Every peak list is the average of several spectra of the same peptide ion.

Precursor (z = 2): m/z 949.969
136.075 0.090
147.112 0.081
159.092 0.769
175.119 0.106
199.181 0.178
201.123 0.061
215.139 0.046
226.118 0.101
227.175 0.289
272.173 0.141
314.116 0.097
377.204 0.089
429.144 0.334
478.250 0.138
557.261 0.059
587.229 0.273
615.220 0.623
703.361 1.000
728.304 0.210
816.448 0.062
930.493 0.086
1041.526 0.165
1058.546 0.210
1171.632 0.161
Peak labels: y1 at 147.112, y3 at 377.204, y4 at 478.250, y6 at 703.361, y7 at 816.448, y8 at 930.493, y9 at 1058.546, y10 at 1171.632, b3 at 314.116, b4 at 429.144, b5 at 615.220, b6 at 728.304, y9-NH3 at 1041.526, a5 at 587.229, LI-CO internal at 199.181, PQ internal at 226.118, LI internal at 227.175, PQTTE internal at 557.261, imm W at 159.092
Putative peptide: Q[-17.0265]MADWLIQNIPQTTEK
How sure: 0.99
Monoisotopic mass: 1897.9244 Da
Intensity explained: 92%
Species: Escherichia coli

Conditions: Taxonomy: Escherichia coli. Which fragmentation method? HCD.